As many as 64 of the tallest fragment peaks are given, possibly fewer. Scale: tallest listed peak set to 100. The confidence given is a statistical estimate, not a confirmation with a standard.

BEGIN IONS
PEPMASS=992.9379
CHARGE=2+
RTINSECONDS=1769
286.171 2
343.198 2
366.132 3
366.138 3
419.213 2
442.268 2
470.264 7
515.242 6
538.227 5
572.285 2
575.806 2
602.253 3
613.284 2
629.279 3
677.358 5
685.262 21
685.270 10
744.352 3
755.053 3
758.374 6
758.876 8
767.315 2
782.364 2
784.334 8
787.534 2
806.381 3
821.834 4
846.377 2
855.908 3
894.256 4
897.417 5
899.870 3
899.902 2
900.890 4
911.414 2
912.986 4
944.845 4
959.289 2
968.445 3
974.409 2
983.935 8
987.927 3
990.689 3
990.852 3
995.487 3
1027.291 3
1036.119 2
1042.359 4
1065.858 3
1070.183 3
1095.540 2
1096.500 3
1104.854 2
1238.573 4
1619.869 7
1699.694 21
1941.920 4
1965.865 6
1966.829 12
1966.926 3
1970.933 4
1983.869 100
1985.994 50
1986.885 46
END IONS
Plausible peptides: {"SVVGGDGGDTGDALVM[Oxidation]C[Carbamidomethyl]GSSK": "near certain, 99%"}
Modified residues: oxidation on M16 and carbamidomethylation on C17
Formula: C77H129N23O34S2
Theoretical neutral mass: 1983.8514 Da
Precursor mass error: +5.0 ppm
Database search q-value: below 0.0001
From protein: Uncharacterized protein (D1632_15980, A0A3M7L8X8)
Residues: 457-477
Taxon: Chryseobacterium nematophagum
Peaks accounted for: {"b3": 286.17, "b4": 343.20, "b6": 515.24, "y5": 538.23, "b8": 629.28, "y6": 685.26, "y7-17": 767.32, "y7": 784.33, "y17^2": 821.83, "y8": 897.42, "y19^2": 899.87, "y9": 968.45, "precursor-18^2": 983.94, "y18": 1699.69}

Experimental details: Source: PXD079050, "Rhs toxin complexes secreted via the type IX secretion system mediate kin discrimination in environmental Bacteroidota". Sampled organism(s): Chryseobacterium nematophagum. Sample conditions: material: culture supernatant (secreted proteins); time: overnight culture; extract: TCA precipitation. For digestion, trypsin was used. What were the spectra measured on? timsTOF HT.